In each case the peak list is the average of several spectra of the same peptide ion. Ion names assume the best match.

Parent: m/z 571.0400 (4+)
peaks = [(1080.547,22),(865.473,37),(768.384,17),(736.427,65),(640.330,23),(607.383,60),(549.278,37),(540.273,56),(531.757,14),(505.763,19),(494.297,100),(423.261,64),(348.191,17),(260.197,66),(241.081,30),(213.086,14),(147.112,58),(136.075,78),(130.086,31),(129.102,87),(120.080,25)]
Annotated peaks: 147.112 -> y1 +K; 260.197 -> y2 +L; 423.261 -> y3 +Y; 494.297 -> y4 +A; 607.383 -> y5 +L; 736.427 -> y6 +E; 865.473 -> y7 +E; 129.102 -> y1-H2O; 130.086 -> y1-NH3; 348.191 -> int(LAY); 136.075 -> imm(Y)
Possible sequences:
1) RTDLEM[Oxidation]QIEGLNEELAYLK, probable
Modifications: oxidation on M6
Molecular formula: C98H161N25O35S
Calculated monoisotopic mass: 2280.1308 Da
Species: Homo sapiens
Stretches of unproven order: R1-N12

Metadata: The biological material was derived from Homo sapiens. Fragmentation technique: HCD.